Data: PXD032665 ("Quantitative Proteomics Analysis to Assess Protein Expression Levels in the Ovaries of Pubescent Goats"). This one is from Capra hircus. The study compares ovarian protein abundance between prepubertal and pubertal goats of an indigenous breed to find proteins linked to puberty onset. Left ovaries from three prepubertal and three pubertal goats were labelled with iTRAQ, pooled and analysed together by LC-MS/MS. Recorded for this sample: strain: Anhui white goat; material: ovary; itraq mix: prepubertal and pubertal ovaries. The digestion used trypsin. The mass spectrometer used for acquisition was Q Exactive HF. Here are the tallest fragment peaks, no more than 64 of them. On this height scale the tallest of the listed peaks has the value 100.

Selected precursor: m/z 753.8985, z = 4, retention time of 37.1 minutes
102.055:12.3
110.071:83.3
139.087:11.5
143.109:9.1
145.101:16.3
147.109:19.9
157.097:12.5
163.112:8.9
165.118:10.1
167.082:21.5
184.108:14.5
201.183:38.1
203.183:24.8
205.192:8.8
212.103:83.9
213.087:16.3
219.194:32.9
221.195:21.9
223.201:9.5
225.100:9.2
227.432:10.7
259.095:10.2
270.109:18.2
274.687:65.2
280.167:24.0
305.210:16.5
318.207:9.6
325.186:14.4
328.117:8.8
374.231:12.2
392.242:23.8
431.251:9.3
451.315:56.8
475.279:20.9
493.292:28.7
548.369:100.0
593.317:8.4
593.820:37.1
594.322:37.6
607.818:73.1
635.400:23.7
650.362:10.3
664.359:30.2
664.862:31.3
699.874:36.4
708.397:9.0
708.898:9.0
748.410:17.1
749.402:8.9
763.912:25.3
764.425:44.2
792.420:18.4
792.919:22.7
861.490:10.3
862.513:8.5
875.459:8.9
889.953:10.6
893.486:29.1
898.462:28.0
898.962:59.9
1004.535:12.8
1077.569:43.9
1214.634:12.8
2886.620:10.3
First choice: [+304.2054]-STPTGITDHIAQGPDPNIEESPK[+304.2054] - confident, 99%
Calculated mass: 3011.5661 Da | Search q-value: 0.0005 | Observed mass: 3011.565 Da | Termini: one end was not made by the enzyme
Peak identities: 102.055 = imm. E, 110.071 = imm. H, 184.108 = internal-PN-CO, 212.103 = internal-PN, 213.087 = internal-PD, 270.109 = internal-GPD, 274.687 = y2²⁺, 305.210 = cleaved tag, 318.207 = y3²⁺, 325.186 = internal-PNI, 392.242 = b1, 451.315 = y1, 475.279 = b2-H2O, 493.292 = b2, 548.369 = y2, 607.818 = b9²⁺, 635.400 = y3, 664.359 = b10²⁺, 664.862 = b10²⁺ 13C, 699.874 = b11²⁺, 748.410 = b5, 749.402 = p-H2O⁴⁺, 763.912 = b12²⁺, 792.420 = b13²⁺, 792.919 = b13²⁺ 13C, 861.490 = b6, 889.953 = b15-NH3²⁺, 893.486 = y5, 898.462 = b15²⁺, 898.962 = b15²⁺ 13C, 1077.569 = b8, 1214.634 = b9